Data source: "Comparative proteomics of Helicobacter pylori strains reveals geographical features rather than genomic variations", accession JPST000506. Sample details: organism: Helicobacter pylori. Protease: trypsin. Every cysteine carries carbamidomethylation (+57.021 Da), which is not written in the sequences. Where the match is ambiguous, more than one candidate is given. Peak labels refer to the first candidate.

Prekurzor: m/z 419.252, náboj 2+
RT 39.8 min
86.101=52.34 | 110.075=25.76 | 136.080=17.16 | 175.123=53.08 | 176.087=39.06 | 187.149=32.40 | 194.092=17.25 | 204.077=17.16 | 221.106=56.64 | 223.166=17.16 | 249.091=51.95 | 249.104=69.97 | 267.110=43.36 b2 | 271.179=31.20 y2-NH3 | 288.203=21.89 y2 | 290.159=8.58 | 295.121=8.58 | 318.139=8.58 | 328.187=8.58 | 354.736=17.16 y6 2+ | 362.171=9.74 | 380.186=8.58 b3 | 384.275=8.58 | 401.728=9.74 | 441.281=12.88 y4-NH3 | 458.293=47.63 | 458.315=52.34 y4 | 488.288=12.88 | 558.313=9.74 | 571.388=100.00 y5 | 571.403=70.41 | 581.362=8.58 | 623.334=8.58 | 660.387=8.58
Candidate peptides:
1. EHLGIIR (0.95)
PTMs: none
Calculated monoisotopic mass: 836.4868 Da
Intensity explained: 30%
Backbone bonds with an ion: 4 of 6
Protein match: Putative peroxiredoxin bcp (bcp, P55979)
Protein positions: 115-121
Precursor neutral mass: 836.489 Da
Order taken from the database: G4-I5, I6-R7